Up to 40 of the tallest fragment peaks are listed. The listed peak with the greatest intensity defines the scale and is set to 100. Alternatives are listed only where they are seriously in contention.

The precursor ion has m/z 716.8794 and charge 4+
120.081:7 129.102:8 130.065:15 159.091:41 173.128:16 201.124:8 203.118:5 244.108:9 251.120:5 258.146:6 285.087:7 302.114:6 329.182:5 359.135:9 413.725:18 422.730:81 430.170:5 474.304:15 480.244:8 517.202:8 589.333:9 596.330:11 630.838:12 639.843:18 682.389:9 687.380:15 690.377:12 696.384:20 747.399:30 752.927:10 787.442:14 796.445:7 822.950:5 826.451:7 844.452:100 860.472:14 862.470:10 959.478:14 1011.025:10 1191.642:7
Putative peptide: SLGAQAIKHDAVSIISAGWDPGTDSVIR
Conf.: 99%
Modified residues: none; Molecular formula: C125H202N36O41; Theoretical neutral mass: 2863.4828 Da; Precursor mass error: +2.0 ppm; Matched intensity: 87%; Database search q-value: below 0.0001; Protein: Meso-diaminopimelate D-dehydrogenase (Amuc_0581, B2UPE1); Organism: Akkermansia muciniphila; Residues whose order the peaks leave open: S1-L2, Q5-V12, A17-G18, S25-R28
Ion assignments: immonium W (159.091); a2 (173.128); b2 (201.124); internal-GW (244.108); b3 (258.146); internal-WD (302.114); b4 (329.182); internal-GWD (359.135); y8-H2O²⁺ (413.725); y8²⁺ (422.730); internal-AGWD (430.170); y4 (474.304); y9²⁺ (480.244); y5 (589.333); b12²⁺ (596.330); b13-H2O²⁺ (630.838); b13²⁺ (639.843); b14-H2O²⁺ (687.380); y6 (690.377); b14²⁺ (696.384); y7 (747.399); b15²⁺ (752.927); b16-H2O²⁺ (787.442); b16²⁺ (796.445); b17-H2O²⁺ (822.950); y8 (844.452); b18²⁺ (860.472); y9 (959.478); b20²⁺ (1011.025); b12 (1191.642)

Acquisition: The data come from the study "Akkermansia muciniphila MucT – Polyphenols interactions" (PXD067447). This one is from Akkermansia muciniphila ATCC BAA-835. Cell pellets lysed by sonication in Tris buffer, proteins reduced, alkylated and trypsin digested; peptides analysed by nanoLC-MS/MS on an nLC1000 with an Orbitrap Exploris 480. Cleavage enzyme: trypsin. Setup: Orbitrap Exploris 480, HCD.